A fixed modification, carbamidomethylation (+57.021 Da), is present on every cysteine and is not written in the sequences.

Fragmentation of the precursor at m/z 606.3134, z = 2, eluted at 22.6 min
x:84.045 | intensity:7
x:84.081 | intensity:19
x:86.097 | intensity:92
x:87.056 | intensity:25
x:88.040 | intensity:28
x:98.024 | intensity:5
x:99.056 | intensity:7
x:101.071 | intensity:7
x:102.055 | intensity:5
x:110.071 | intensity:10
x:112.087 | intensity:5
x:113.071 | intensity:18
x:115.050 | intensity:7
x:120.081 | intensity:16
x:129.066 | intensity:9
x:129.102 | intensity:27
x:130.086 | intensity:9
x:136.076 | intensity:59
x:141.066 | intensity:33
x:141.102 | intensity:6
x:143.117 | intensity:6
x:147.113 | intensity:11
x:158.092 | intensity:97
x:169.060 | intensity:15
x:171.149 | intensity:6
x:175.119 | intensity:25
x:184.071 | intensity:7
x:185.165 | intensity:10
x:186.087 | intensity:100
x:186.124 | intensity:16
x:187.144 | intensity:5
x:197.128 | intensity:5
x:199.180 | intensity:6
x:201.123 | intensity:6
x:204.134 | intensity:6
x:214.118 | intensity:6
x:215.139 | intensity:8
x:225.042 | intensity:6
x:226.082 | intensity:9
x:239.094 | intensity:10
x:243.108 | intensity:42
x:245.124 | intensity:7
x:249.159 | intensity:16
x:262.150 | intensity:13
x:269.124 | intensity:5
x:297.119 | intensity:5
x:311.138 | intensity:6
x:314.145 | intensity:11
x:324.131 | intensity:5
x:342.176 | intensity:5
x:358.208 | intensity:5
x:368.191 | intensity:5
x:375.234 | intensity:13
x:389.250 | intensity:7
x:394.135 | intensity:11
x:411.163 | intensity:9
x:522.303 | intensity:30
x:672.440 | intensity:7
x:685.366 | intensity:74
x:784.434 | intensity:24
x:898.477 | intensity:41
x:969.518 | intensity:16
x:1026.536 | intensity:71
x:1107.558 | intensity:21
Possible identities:
- NAGANVYFLSR (confidence 99%)
Mods: none; Formula: C54H82N16O16; Calculated monoisotopic mass: 1210.6095 Da; Matched intensity: 72%; From protein: Pseudaminic acid biosynthesis-associated protein PseG (Cthe_2222, A3DHJ5); Order not shown by the fragments: N1-A2
Labelled peaks:
* 186.087 = b2
* 158.092 = a2
* 86.097 = imm(L/I)
* 685.366 = y5
* 1026.536 = y9
* 136.076 = imm(Y)
* 243.108 = b3
* 898.477 = y7
* 522.303 = y4
* 87.056 = a1
* 175.119 = y1
* 784.434 = y6
* 120.081 = imm(F)
* 969.518 = y8
* 186.124 = int NV-CO
* 169.060 = b2-NH3
* 262.150 = y2
* 375.234 = y3
* 314.145 = b4
* 226.082 = b3-NH3
* 129.066 = int AG
* 411.163 = b5-NH3
* 101.071 = int AG-CO
* 245.124 = y2-NH3
* 214.118 = int NV
* 201.123 = int LS
* 311.138 = int YF
* 342.176 = int GANV
* 112.087 = imm(R-NH3)
* 358.208 = y3-NH3
* 297.119 = b4-NH3

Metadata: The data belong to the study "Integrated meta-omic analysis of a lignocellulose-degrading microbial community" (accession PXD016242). The sample: organism: SEM1b microbial consortium (Ruminiclostridium thermocellum, Coprothermobacter proteolyticus, Methanothermobacter thermautotrophicus and others); material: cells from culture; medium: spruce cellulose medium; time: 13 h. The enzyme used for digestion was trypsin. Acquired on Q Exactive with HCD.